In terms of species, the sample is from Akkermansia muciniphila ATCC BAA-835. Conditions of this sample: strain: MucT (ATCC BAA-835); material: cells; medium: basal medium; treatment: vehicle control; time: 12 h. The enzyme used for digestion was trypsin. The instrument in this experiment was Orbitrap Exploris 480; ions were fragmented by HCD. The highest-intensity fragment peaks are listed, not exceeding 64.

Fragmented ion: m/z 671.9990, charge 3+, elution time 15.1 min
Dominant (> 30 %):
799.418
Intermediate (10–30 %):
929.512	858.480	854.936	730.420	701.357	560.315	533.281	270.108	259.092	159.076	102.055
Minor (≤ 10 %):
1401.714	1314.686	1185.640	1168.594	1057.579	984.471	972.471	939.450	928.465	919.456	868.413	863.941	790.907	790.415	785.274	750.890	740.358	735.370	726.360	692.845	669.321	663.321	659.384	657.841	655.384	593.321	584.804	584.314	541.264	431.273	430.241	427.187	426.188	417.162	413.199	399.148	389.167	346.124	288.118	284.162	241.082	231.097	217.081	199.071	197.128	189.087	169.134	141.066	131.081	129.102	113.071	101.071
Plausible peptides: {"ASEEPVSEQQAQAVEGARK": "confident, 99%"}
PTMs: none | Calculated mass: 2012.9763 Da | Precursor mass error: -0.6 ppm | Matched intensity: 89% | Cleavages seen: 14 of 18 | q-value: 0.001 | Protein match: Glycoside hydrolase family 31 (Amuc_1008, B2UQU9) | Location: 31-49 | Precursor neutral mass: 2012.975 Da | Specificity: one end was not made by the enzyme | Order taken from the database: A1-S2, G16-K19
Ion assignments: 799.418 y15++, 701.357 y13++, 270.108 b3-H2O, 929.512 y9, 730.420 y7, 560.315 y5, 159.076 b2, 102.055 imm E, 259.092 internal EE, 858.480 y8, 854.936 y16-H2O++, 863.941 y16++, 750.890 y14++, 417.162 b4, 790.907 y15-NH3++, 288.118 b3, 431.273 y4, 169.134 internal PV-CO, 141.066 b2-H2O, 217.081 internal SE, 131.081 a2, 659.384 y6, 346.124 internal SEE, 1057.579 y10, 199.071 internal SE-H2O, 1401.714 y13, 928.465 y17++, 241.082 internal EE-H2O, 399.148 b4-H2O, 1185.640 y11, 389.167 a4, 197.128 internal PV, 593.321 y11++, 657.841 y12++, 584.804 y11-NH3++, 790.415 y15-H2O++, 129.102 y1-H2O, 231.097 internal EE-CO, 669.321 internal PVSEQQ, 541.264 internal PVSEQ, 284.162 internal PVS, 692.845 y13-NH3++, 189.087 internal SE-CO, 101.071 imm Q, 919.456 y17-H2O++, 584.314 y11-H2O++, 1314.686 y12